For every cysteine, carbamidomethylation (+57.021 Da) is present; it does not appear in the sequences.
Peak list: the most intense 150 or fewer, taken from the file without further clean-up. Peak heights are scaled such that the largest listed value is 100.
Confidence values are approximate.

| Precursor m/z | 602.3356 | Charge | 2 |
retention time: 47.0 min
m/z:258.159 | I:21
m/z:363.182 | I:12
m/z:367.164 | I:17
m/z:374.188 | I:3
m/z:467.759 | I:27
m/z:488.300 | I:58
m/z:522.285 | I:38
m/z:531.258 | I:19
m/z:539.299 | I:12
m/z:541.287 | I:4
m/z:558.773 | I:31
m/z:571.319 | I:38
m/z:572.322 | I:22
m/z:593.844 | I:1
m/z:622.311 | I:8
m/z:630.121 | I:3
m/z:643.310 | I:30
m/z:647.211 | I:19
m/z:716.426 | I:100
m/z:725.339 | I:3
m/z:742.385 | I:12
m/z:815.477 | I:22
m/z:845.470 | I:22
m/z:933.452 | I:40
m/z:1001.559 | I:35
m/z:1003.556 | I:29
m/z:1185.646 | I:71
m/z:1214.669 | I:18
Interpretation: TTWVIDEVLK
Match confidence: fairly high
Modifications: none; Elemental formula: C56H90N12O17; Theoretical neutral mass: 1202.6547 Da; Mass error: +1.6 ppm; Intensity explained: 30%; Bond coverage: 4 of 9; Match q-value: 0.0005; Measured neutral mass: 1202.657 Da; Residues whose order the peaks leave open: I5-D6, E7-K10
Fragment assignments:
y4	488.30
y6	716.43
y7	815.48
y8	1001.56

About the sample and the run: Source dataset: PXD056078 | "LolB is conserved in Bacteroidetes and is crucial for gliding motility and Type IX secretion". The biological source of the sample is Flavobacterium johnsoniae. Protein digestion was performed with trypsin. MS instrument: timsTOF Pro.